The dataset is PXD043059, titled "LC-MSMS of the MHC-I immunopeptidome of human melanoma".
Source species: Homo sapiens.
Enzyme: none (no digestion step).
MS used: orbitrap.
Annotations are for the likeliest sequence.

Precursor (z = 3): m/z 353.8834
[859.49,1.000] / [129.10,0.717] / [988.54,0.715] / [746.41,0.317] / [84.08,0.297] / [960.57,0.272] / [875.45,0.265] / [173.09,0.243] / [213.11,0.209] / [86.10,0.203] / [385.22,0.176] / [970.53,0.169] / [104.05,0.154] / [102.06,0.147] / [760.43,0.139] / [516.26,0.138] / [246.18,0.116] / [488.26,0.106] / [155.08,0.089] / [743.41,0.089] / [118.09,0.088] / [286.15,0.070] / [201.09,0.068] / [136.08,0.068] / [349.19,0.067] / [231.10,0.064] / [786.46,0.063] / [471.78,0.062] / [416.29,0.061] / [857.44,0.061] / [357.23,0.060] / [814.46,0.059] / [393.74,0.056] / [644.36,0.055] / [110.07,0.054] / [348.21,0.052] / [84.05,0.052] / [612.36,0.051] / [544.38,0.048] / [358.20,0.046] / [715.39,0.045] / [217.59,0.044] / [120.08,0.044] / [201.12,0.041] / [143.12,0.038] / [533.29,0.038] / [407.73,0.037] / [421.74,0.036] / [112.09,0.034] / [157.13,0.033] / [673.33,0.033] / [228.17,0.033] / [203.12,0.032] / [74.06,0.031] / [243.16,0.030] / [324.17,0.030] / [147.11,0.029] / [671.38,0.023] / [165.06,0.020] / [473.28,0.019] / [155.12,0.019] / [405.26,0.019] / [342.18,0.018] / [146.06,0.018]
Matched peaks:
- immonium K-NH3, 84.08
- b(3), 385.22
- immonium M, 104.05
- immonium E, 102.06
- b(4), 516.26
- y(2), 246.18
- a(4), 488.26
- y(1), 118.09
- b(2), 286.15
- b(6)-H2O 2+, 349.19
- a(7), 786.46
- b(8) 2+, 471.78
- y(4), 416.29
- a(3), 357.23
- b(7), 814.46
- b(5), 644.36
- precursor-NH3 3+, 348.21
- immonium E-H2O, 84.05
- y(5), 544.38
- b(6) 2+, 358.20
- b(6), 715.39
- b(7) 2+, 407.73
- immonium R-NH3, 112.09
- y(2)-H2O, 228.17
Top candidate: REVMKAVKV
Estimated probability: 0.99
Modified residues: none
Molecular formula: C46H86N14O12S
Error: +1.3 ppm
Cleavages seen: 7 of 8
Organism: Homo sapiens
Observed mass: 1058.628 Da
Stretches of unproven order: R1-E2